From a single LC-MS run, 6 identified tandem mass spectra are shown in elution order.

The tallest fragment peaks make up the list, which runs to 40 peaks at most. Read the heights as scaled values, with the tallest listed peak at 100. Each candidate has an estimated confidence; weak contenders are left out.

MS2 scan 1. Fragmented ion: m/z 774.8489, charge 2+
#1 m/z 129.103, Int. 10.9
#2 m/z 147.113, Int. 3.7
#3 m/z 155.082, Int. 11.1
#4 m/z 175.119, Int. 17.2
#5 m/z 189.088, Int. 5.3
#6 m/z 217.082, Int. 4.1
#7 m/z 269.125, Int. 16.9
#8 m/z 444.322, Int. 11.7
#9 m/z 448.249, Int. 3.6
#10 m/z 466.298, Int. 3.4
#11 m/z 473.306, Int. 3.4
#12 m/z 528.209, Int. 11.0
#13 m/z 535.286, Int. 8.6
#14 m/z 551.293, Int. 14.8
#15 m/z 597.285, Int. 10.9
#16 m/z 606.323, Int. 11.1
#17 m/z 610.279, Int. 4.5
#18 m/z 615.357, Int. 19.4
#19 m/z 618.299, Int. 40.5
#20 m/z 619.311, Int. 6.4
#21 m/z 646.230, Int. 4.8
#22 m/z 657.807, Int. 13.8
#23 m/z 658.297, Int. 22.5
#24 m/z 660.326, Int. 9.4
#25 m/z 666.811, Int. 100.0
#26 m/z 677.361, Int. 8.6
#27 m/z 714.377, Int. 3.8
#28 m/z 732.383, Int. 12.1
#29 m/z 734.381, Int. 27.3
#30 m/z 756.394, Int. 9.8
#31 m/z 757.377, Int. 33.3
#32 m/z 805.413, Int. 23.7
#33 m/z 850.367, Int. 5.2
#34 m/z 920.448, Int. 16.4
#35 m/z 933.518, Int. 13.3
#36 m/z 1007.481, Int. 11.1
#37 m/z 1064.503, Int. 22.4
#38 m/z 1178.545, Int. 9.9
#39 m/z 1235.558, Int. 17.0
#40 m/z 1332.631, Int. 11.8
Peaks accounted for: y15 2+ (666.811) | y8 (734.381) | y9 (805.413) | y15-NH3 2+ (658.297) | y12 (1064.503) | y1 (175.119) | y14 (1235.558) | int PGN (269.125) | y10 (920.448) | y15-H2O 2+ (657.807) | y15 (1332.631) | y6 (606.323) | y11 (1007.481) | int PG (155.082) | int PGNGSD (528.209) | y13 (1178.545) | y5 (535.286) | y7 (677.361) | a2 (189.088) | b2 (217.082) | y4 (448.249)
Best match: SEPGNGSDAGAASTTAR - 0.99

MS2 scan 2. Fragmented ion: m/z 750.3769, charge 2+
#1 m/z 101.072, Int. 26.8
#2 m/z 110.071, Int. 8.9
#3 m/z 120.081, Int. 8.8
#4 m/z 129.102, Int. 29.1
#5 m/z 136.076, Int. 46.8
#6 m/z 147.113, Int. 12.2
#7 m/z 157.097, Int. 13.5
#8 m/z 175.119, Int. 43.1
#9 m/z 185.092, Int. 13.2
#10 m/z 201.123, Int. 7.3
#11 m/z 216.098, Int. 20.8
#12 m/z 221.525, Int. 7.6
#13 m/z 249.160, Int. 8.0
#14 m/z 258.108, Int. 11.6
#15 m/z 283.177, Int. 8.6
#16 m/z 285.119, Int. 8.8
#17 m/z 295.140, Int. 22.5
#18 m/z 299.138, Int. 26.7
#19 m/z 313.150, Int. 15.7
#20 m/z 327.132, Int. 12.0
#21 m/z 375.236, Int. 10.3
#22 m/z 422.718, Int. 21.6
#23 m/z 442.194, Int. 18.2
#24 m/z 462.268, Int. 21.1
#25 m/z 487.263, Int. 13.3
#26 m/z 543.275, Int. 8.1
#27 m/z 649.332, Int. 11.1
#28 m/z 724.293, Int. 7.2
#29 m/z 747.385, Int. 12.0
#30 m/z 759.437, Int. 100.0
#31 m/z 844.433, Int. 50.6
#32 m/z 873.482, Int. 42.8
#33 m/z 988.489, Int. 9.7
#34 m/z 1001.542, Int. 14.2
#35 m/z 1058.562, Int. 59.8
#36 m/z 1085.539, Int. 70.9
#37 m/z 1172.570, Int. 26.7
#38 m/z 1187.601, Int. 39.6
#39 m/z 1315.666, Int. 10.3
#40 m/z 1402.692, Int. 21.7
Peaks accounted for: y7 (759.437) | y10 (1058.562) | y1 (175.119) | y8 (873.482) | y11 (1187.601) | imm Q (101.072) | b3-H2O (295.140) | y13 (1402.692) | y4 (462.268) | int SQ (216.098) | b4 (442.194) | b3 (313.150) | y9 (1001.542) | a2 (157.097) | b2 (185.092) | int QE (258.108) | y12-H2O 2+ (649.332) | y3 (375.236) | y12 (1315.666) | int SL (201.123) | b7-NH3 (724.293)
Best match: PSQEGQNPSLSSIR - 0.99

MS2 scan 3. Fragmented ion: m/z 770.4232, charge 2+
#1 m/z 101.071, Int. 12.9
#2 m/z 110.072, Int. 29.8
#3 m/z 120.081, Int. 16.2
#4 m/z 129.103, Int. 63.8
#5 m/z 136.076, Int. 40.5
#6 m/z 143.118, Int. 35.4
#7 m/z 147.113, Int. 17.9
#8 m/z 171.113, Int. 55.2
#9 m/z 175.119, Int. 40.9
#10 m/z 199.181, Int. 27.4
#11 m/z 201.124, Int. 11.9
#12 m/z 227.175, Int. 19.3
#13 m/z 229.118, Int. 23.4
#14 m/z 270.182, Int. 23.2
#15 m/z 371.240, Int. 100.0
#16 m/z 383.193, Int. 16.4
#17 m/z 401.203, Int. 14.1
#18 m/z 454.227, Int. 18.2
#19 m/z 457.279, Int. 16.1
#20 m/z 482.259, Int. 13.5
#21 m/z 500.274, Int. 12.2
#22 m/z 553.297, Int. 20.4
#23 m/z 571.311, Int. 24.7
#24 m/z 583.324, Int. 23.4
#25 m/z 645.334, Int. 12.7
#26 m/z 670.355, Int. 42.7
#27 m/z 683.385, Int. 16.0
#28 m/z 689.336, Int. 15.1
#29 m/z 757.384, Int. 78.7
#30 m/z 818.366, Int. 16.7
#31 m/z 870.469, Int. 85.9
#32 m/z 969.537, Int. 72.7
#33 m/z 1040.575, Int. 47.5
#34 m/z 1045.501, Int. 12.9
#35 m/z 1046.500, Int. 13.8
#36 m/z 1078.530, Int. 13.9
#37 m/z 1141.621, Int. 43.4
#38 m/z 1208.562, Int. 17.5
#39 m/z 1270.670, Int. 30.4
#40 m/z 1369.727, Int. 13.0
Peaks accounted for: y3 (371.240) | y8 (870.469) | y7 (757.384) | y9 (969.537) | b2 (171.113) | y10 (1040.575) | y11 (1141.621) | y6 (670.355) | y1 (175.119) | a2 (143.118) | y12 (1270.670) | b6 (571.311) | int VE (229.118) | y5 (583.324) | b3 (270.182) | b6-H2O (553.297) | int VETA (401.203) | b5-H2O (482.259) | y13 (1369.727) | b5 (500.274) | int IS (201.124)
Best match: AVVETAVISSPDPVR - 0.99

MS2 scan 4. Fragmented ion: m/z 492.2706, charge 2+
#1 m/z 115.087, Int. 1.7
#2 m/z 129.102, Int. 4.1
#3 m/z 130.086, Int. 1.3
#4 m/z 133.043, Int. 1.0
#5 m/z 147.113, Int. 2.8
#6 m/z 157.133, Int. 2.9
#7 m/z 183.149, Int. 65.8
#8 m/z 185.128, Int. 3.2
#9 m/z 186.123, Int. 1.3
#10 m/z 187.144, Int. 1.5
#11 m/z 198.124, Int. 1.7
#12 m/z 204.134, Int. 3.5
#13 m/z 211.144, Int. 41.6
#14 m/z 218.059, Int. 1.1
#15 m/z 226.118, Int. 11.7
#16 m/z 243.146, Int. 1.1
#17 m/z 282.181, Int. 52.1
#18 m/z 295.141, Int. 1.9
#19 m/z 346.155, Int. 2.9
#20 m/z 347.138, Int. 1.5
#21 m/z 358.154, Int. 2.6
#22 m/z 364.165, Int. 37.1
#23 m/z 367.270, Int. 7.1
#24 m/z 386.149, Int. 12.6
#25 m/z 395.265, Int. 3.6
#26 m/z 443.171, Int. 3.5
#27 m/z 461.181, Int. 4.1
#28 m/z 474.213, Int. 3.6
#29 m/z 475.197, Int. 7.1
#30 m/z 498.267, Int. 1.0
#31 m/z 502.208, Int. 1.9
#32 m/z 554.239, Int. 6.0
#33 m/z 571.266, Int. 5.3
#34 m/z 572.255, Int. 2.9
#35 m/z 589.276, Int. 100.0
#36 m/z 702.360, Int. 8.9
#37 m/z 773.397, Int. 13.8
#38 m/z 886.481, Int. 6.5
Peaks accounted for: y5 (589.276) | a2 (183.149) | b3 (282.181) | b2 (211.144) | y3 (364.165) | y7 (773.397) | int PQC(+57.02) (386.149) | int PQ (226.118) | y6 (702.360) | y4-NH3 (475.197) | a4 (367.270) | y8 (886.481) | y1-H2O (129.102) | b4 (395.265) | y4-H2O (474.213) | y2 (204.134) | int PQC(+57.02)G (443.171) | int LA (185.128) | y3-H2O (346.155) | int LA-CO (157.133) | y1 (147.113) | y5 2+ (295.141) | int PQ-CO (198.124) | y3-NH3 (347.138) | y2-H2O (186.123) | y1-NH3 (130.086) | int C(+57.02)G (218.059) | imm C(cam) (133.043)
Best match: PLAIPQC(+57.02)GK - 0.99

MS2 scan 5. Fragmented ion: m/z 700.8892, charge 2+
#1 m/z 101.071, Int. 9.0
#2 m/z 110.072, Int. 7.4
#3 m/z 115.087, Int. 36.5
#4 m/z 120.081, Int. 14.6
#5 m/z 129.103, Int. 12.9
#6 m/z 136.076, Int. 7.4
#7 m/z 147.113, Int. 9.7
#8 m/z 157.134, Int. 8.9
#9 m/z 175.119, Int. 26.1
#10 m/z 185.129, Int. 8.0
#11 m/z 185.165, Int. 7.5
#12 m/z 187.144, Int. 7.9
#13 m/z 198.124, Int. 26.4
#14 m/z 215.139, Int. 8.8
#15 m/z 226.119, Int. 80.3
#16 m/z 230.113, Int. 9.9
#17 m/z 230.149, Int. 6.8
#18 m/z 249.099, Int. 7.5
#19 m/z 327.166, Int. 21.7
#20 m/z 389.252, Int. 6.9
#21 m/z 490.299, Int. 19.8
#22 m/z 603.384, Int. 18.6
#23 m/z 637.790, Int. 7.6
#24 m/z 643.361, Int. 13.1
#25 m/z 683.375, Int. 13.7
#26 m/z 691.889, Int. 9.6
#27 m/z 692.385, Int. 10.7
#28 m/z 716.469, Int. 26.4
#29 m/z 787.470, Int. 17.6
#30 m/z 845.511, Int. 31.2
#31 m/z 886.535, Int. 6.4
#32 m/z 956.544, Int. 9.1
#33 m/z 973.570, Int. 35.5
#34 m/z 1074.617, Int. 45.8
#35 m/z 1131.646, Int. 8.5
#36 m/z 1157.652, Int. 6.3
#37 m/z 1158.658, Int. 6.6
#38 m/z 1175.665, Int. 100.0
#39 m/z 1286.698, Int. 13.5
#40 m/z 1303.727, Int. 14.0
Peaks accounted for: y10 (1175.665) | b2 (226.119) | y9 (1074.617) | y8 (973.570) | y7 (845.511) | y6 (716.469) | a2 (198.124) | y1 (175.119) | b3 (327.166) | y4 (490.299) | y5 (603.384) | y11 (1303.727) | y11-NH3 (1286.698) | y11-H2O 2+ (643.361) | parent-NH3 2+ (692.385) | int QT (230.113) | parent-H2O 2+ (691.889) | y8-NH3 (956.544) | imm Q (101.071) | int LT (215.139) | int LT-CO (187.144) | y3 (389.252) | y10-H2O isotope (1158.658) | y10-H2O (1157.652)
Best match: PQTTQELLTTLR - 0.99

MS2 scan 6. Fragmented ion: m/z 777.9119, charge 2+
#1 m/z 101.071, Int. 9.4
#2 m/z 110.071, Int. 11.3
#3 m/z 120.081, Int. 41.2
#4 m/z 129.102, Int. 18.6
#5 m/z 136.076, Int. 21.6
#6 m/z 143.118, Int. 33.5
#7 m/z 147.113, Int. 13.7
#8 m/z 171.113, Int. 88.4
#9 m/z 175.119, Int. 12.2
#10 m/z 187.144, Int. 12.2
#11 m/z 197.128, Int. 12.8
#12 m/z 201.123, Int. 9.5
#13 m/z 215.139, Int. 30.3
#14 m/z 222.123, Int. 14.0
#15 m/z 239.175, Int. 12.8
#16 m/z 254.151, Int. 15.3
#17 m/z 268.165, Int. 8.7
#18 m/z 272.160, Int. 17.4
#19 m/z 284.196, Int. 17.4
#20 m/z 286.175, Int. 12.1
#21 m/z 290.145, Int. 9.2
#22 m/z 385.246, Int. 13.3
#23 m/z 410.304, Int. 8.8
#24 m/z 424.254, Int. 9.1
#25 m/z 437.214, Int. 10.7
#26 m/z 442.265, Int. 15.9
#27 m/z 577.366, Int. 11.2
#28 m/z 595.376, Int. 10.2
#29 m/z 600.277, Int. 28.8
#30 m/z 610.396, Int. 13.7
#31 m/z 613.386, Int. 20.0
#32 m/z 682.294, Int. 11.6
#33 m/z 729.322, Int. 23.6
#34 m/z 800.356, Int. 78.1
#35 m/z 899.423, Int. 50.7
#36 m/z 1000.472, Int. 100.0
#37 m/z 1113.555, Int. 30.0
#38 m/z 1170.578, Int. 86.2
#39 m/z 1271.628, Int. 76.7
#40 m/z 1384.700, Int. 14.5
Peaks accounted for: y8 (1000.472) | b2 (171.113) | y10 (1170.578) | y6 (800.356) | y11 (1271.628) | y7 (899.423) | imm F (120.081) | a2 (143.118) | int LT (215.139) | y9 (1113.555) | y4 (600.277) | y5 (729.322) | imm Y (136.076) | b3 (284.196) | int LTG (272.160) | b5 (442.265) | int LTG-H2O (254.151) | y12 (1384.700) | b4 (385.246) | int LT-H2O (197.128) | int LT-CO (187.144) | int ALT (286.175) | y3 (437.214) | int TV (201.123) | y2 (290.145) | b5-H2O (424.254) | int ALT-H2O (268.165)
Best match: VALTGLTVAEYFRD - 0.99

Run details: organism=Homo sapiens. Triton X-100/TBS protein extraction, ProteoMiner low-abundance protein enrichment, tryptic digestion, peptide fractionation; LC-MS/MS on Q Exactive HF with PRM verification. The technique used to fragment the peptides was HCD.